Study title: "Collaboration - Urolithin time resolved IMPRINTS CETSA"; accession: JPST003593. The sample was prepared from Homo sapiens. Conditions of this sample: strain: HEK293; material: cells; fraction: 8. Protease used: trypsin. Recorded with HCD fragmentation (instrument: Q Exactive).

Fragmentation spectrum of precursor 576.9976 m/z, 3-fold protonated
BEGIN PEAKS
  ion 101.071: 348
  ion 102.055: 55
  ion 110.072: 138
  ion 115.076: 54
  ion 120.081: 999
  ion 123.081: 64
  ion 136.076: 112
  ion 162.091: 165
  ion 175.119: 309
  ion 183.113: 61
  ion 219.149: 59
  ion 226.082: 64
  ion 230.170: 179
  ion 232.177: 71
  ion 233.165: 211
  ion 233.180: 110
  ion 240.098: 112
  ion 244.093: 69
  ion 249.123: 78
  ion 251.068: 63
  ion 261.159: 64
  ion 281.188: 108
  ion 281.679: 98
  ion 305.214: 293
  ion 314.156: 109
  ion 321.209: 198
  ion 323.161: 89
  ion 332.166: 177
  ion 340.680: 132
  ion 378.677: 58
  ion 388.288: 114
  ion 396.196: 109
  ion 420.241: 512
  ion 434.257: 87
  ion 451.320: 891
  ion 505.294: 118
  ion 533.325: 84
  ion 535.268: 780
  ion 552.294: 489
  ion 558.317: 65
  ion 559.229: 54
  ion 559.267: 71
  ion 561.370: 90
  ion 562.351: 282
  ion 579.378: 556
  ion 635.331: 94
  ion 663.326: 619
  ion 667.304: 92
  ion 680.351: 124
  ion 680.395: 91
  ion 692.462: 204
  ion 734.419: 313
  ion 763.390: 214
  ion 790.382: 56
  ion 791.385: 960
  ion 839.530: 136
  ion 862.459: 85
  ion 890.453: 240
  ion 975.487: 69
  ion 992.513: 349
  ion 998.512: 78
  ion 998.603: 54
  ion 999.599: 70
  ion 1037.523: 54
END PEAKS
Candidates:
#1 [TMTpro]-DDQQVFIQK[TMTpro], probability 0.99
Explained intensity: 61%
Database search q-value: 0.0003
Measured neutral mass: 1727.971 Da
Stretches of unproven order: none
Peak assignments: 101.071 is imm(Q); 120.081 is imm(F); 233.165 is int. FI-CO; 244.093 is int. DQ; 261.159 is int. FI; 281.679 is y2-NH3++; 305.214 is intact tag; 420.241 is b1; 451.320 is y1; 535.268 is b2; 561.370 is y2-H2O; 562.351 is y2-NH3; 579.378 is y2; 635.331 is a3; 663.326 is b3; 692.462 is y3; 763.390 is a4; 791.385 is b4; 839.530 is y4; 862.459 is a5; 890.453 is b5; 1037.523 is b6